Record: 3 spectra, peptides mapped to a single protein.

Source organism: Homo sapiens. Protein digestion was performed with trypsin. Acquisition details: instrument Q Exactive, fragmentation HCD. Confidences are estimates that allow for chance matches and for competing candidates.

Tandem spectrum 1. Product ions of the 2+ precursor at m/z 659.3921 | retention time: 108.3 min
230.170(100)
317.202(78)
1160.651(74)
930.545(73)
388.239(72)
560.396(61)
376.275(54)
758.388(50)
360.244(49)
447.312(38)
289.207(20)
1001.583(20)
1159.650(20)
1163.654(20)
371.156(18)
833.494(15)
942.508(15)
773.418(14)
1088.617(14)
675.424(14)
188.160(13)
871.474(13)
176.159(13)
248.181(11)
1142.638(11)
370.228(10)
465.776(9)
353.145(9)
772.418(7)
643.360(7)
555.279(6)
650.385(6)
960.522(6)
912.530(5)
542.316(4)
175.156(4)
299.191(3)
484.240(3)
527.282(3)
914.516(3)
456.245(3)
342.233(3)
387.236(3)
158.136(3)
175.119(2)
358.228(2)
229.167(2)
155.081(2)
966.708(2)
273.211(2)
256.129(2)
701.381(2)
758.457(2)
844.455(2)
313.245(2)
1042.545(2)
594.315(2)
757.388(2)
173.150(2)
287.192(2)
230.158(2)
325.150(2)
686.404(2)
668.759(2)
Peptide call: [+229.1629]-SAPGTDLAK[+229.1629] (prob. 99%)
Labelled peaks: int. PG = 155.081; cleaved tag = 230.170; int. PGT = 256.129; a1 = 289.207; b1 = 317.202; a2 = 360.244; b2-H2O = 370.228; int. PGTD = 371.156; y1 = 376.275; b2 = 388.239; y2 = 447.312; y7++ = 465.776; int. PGTDL = 484.240; b4 = 542.316; int. PGTDLA = 555.279; y3 = 560.396; b5 = 643.360; p-H2O++ = 650.385; y4 = 675.424; b6 = 758.388; y5-H2O = 758.457; y6 = 833.494; b7 = 871.474; y7-H2O = 912.530; a8 = 914.516; y7 = 930.545; b8 = 942.508; y8 = 1001.583

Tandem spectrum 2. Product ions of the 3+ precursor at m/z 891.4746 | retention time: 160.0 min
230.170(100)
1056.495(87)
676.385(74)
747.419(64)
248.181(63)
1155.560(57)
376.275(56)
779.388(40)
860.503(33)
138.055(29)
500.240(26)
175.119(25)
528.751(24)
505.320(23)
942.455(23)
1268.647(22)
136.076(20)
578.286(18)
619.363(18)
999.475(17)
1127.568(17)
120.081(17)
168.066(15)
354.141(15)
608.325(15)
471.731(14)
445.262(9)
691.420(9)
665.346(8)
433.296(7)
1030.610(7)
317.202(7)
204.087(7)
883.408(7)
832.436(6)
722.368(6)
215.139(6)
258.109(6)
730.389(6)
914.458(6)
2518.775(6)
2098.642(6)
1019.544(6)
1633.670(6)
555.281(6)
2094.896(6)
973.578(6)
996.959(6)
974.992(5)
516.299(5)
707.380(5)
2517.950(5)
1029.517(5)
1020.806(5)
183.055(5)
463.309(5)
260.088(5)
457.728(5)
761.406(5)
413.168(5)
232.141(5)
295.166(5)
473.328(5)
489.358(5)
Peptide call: [+229.1629]-SGAYGGGYGGVLTASDGLLAGNEK[+229.1629] (prob. 90%)
Labelled peaks: Imm-Y = 136.076; int. LT = 215.139; cleaved tag = 230.170; int. SDG = 260.088; b1 = 317.202; y1 = 376.275; b3 = 445.262; y2 = 505.320; b4 = 608.325; y3 = 619.363; b5 = 665.346; y4 = 676.385; b6 = 722.368; y5-NH3 = 730.389; y5 = 747.419; b7 = 779.388; y6 = 860.503; a8 = 914.458; b8 = 942.455; b9 = 999.475; y8 = 1030.610; b10 = 1056.495; a11 = 1127.568; b11 = 1155.560; b12 = 1268.647

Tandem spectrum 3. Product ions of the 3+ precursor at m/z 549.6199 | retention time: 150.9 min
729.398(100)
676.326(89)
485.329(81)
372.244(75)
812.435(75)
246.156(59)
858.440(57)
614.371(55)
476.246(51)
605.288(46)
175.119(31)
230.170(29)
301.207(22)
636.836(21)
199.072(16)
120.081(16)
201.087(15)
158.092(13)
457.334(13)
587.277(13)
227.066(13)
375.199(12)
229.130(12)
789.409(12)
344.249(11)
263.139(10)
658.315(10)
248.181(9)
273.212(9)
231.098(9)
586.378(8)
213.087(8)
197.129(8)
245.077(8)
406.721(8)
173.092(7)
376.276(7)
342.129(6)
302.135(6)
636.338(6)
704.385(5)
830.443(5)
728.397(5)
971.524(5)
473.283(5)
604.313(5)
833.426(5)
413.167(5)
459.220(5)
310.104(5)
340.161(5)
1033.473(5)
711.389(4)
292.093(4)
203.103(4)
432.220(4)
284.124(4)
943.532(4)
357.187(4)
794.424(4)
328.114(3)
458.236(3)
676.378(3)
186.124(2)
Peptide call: [+229.1629]-AALEDT[+27.9949]LAETEAR (prob. 90%)
Labelled peaks: y1-NH3 = 158.092; int. AE-CO = 173.092; y1 = 175.119; int. AE = 201.087; int. ET-CO = 203.103; int. ET-H2O = 213.087; int. ED-H2O = 227.066; y2-NH3 = 229.130; cleaved tag = 230.170; int. ET = 231.098; int. ED = 245.077; y2 = 246.156; a1 = 273.212; int. AET-H2O = 284.124; b1 = 301.207; int. AET = 302.135; a2 = 344.249; y3-H2O = 357.187; b2 = 372.244; y3 = 375.199; a3 = 457.334; y4-H2O = 458.236; y4-NH3 = 459.220; y4 = 476.246; b3 = 485.329; a4 = 586.378; y5-H2O = 587.277; y5 = 605.288; b4 = 614.371; y6-H2O = 658.315; y6 = 676.326; b5-H2O = 711.389; b5 = 729.398; y7 = 789.409; a6 = 830.443; b6 = 858.440; a7 = 943.532; b7 = 971.524; y9 = 1033.473

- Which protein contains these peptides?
  Keratin, type I cytoskeletal 19 (KRT19, P08727).

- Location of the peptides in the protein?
  SGAYGGGYGGVLTASDGLLAGNEK (58-81), SAPGTDLAK (239-247), AALEDTLAETEAR (318-330).

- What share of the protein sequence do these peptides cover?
  Residue count: 46 covered of 400 total (12%).